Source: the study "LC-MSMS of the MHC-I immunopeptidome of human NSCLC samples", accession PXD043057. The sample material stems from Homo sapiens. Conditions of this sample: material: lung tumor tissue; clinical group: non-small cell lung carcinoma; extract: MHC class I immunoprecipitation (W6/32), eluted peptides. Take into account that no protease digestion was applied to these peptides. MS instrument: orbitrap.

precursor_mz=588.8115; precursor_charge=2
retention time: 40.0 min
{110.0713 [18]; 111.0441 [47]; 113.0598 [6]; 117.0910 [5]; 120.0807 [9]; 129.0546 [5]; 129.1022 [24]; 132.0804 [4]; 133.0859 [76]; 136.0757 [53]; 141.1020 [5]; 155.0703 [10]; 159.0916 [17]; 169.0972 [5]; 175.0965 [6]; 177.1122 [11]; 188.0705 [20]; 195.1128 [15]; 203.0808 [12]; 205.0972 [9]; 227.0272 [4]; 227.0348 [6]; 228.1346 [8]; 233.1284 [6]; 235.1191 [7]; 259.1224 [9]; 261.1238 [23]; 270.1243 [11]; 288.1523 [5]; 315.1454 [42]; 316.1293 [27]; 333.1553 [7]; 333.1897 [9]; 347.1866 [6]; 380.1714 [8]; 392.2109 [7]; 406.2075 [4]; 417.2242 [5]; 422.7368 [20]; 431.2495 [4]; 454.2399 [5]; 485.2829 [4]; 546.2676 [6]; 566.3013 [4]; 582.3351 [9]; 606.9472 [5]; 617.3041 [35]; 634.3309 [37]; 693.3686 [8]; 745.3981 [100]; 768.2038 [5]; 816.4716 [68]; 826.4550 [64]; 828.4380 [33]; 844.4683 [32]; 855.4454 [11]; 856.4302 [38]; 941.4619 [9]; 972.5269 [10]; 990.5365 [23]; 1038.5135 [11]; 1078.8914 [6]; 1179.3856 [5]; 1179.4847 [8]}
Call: YPREAKVQW
Chance of being right: 0.99
Modified residues: none; Molecular formula: C55H81N15O14; Intensity explained: 49%; Residues the ladder does not order: Y1-P2
Assignments:
136.08  Y immonium
159.09  W immonium
205.10  y1
233.13  a2
261.12  b2
315.15  y2-H2O
316.13  y2-NH3
333.16  y2
417.22  b3
422.74  b7++
454.24  int(PREA)
485.28  int(REAK)
546.27  b4
582.34  int(PREAK)
617.30  b5
745.40  b6
816.47  a7
826.46  b7-H2O
844.47  b7
972.53  b8